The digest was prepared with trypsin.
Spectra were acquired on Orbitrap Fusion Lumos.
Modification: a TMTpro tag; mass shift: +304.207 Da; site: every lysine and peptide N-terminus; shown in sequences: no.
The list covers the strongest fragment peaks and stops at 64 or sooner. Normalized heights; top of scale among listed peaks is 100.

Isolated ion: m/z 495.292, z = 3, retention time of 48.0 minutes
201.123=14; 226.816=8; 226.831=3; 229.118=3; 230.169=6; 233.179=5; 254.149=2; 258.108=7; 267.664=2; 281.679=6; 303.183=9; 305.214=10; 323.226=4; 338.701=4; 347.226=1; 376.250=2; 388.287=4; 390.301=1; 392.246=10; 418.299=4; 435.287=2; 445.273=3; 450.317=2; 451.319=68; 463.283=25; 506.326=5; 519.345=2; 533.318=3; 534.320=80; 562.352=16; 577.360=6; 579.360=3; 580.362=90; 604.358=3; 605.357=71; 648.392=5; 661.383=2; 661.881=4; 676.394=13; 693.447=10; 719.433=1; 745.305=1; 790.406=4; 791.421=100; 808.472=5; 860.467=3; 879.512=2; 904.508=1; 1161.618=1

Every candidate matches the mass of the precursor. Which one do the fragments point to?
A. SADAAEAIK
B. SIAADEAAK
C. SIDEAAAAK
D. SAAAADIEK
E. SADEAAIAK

D, sequence SAAAADIEK.

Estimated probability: 99%
Marked peaks:
* 201.123 = int. DI-CO
* 229.118 = int. DI
* 258.108 = int. AAD
* 281.679 = y2-H2O^2
* 305.214 = cleaved tag
* 347.226 = y3^2
* 392.246 = b1
* 435.287 = a2
* 445.273 = b2-H2O
* 451.319 = y1
* 463.283 = b2
* 506.326 = a3
* 534.320 = b3
* 562.352 = y2-H2O
* 577.360 = a4
* 580.362 = y2
* 605.357 = b4
* 676.394 = b5
* 693.447 = y3
* 791.421 = b6
* 808.472 = y4
* 879.512 = y5
* 904.508 = b7